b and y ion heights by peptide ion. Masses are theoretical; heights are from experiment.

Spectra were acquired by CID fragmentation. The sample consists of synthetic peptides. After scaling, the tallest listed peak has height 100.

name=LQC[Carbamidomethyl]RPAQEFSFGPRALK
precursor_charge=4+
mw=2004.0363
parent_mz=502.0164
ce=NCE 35
Ion m/z	height	annotation
242.15	4.0	b2
427.72	1.0	b7 2+
438.26	1.0	y8 2+
492.24	2.0	b8 2+
511.79	2.0	y9 2+
535.29	4.0	y14 3+
558.28	2.0	b4
576.31	1.0	y10 2+
582.62	4.0	b15 3+
588.64	100.0	y15 3+
631.32	19.0	y16 3+

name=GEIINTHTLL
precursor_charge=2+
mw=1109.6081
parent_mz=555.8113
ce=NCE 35
Ion m/z	height	annotation
187.07	9.3	b2
245.19	4.1	y2
300.16	34.0	b3
346.23	2.1	y3
383.20	2.1	b7 2+
406.24	2.1	y7 2+
413.24	23.7	b4
433.72	12.4	b8 2+
462.78	39.2	y8 2+
483.29	8.2	y4
490.26	100.0	b9 2+
527.28	11.3	b5
584.34	13.4	y5
628.33	3.1	b6
698.38	60.8	y6
765.39	7.2	b7
811.47	41.2	y7
866.44	23.7	b8
924.55	14.4	y8
979.52	59.8	b9

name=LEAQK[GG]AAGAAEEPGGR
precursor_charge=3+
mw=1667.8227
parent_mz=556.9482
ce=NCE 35
Ion m/z	height	annotation
175.12	5.0	y1
193.61	5.0	y4 2+
232.14	2.0	y2
243.13	22.0	b2
258.13	8.0	y5 2+
289.16	5.0	y3
314.17	17.0	b3
322.65	4.0	y6 2+
342.69	12.0	b5 2+
358.17	9.0	y7 2+
386.21	83.0	y4
393.69	12.0	y8 2+
413.72	17.0	b7 2+
422.20	16.0	y9 2+
442.23	49.0	b4
457.72	22.0	y10 2+
477.75	46.0	b9 2+
493.24	21.0	y11 2+
513.27	100.0	b10 2+
515.26	62.0	y5
577.79	42.0	b11 2+
614.31	14.0	y12 2+
642.31	98.0	b12 2+
644.30	80.0	y6
678.34	9.0	y13 2+
684.37	21.0	b5
690.84	10.0	b13 2+
713.86	62.0	y14 2+
715.34	47.0	y7
719.35	29.0	b14 2+
747.86	8.0	b15 2+
755.40	17.0	b6
778.38	22.0	y15 2+
786.37	9.0	y8
826.44	12.0	b7
843.40	21.0	y9
883.46	9.0	b8
914.43	4.0	y10
954.50	9.0	b9
985.47	2.0	y11
1025.54	3.0	b10
1154.58	1.0	b11
1283.62	1.0	b12

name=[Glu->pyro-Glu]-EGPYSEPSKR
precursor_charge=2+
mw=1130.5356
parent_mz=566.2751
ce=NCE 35
Ion m/z	height	annotation
175.12	4.0	y1
266.11	19.0	b3
303.21	2.0	y2
352.19	3.0	y6 2+
390.25	4.0	y3
429.18	9.0	b4
482.25	12.0	y8 2+
487.30	100.0	y4
510.76	1.0	y9 2+
516.21	9.0	b5
616.34	32.0	y5
645.25	1.0	b6
703.37	45.0	y6
866.44	4.0	y7